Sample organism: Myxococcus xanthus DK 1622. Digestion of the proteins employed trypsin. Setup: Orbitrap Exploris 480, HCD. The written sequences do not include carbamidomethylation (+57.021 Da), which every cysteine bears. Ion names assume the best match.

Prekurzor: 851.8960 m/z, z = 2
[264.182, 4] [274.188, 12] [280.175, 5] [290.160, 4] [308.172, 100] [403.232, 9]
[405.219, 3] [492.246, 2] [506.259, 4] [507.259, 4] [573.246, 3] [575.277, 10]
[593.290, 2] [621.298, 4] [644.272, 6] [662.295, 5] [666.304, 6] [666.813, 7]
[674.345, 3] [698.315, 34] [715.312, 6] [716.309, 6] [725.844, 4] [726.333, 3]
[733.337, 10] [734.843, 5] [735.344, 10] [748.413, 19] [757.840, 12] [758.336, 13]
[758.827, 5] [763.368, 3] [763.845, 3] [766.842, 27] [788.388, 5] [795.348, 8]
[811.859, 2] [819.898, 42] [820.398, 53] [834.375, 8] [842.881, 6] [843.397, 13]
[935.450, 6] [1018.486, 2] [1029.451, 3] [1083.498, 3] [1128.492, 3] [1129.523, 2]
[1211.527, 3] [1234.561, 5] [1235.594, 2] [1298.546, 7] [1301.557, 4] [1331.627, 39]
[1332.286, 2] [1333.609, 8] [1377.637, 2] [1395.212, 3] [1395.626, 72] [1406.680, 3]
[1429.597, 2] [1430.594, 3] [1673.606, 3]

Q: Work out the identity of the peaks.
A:
  274.188 y2
  403.232 y3
  575.277 y5
  674.345 y6
  788.388 y7
  935.450 y8
  1211.527 y10
  1298.546 y11
  1395.626 y12
  698.315 y12²⁺
  766.842 y13²⁺
  795.348 y14²⁺
  308.172 b3
  405.219 b4
  621.298 b6
  1029.451 b9
  1128.492 b10
  1429.597 b13
  715.312 b13²⁺
  1234.561 y11-CH4SO
  1331.627 y12-CH4SO
  1377.637 y12-H2O
  734.843 y13-CH4SO²⁺
  757.840 y13-H2O²⁺
  758.336 y13-NH3²⁺
  290.160 b3-H2O
  280.175 a3
  819.898 parent-CH4SO²⁺
  842.881 parent-H2O²⁺
  843.397 parent-NH3²⁺
  820.398 parent-CH4SO²⁺ 13C
  1430.594 b13 13C

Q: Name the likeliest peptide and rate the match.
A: IGHPSEM(ox)FNVGDEVR
Reliability: confident, 99%
Could also be: none

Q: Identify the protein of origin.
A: Small ribosomal subunit protein bS1 (rpsA, Q1D5U8), residues 244 to 258.

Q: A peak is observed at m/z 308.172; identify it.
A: m/z 308.172 is labelled b3, which refers to the first 3 residues (IGH), charge 1+.